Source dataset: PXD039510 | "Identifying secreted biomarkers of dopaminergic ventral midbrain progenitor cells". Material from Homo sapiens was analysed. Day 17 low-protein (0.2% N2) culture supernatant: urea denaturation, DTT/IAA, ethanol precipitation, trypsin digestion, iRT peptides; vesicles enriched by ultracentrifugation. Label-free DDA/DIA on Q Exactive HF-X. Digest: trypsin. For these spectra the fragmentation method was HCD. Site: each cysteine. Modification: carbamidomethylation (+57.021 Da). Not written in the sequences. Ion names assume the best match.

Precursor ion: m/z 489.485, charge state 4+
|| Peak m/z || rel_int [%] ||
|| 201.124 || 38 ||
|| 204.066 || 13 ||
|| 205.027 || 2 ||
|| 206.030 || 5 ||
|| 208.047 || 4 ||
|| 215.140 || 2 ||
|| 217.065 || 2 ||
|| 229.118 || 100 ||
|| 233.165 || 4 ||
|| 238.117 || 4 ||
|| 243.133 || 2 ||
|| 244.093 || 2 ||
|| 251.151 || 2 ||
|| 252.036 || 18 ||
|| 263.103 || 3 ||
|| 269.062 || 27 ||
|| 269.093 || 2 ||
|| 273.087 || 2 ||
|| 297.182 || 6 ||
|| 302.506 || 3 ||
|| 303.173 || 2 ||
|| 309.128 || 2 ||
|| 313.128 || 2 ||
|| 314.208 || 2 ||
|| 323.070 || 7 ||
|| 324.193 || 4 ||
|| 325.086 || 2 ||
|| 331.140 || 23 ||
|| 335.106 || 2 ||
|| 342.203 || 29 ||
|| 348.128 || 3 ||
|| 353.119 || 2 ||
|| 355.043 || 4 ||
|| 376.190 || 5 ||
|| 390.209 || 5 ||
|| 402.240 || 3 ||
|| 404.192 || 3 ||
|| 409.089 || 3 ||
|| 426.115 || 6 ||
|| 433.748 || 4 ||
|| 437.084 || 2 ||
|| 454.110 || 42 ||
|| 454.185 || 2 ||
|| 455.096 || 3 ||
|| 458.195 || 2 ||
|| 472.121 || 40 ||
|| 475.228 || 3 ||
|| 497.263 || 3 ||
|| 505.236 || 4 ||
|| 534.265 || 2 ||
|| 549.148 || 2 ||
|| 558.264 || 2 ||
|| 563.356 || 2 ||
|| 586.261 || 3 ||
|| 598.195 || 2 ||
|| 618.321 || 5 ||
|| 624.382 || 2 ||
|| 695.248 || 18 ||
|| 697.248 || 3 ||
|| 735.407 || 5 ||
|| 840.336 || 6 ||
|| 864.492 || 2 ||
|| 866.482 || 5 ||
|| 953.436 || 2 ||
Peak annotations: nothing assigned
Possible identities: unknown
Precursor neutral mass: 1953.911 Da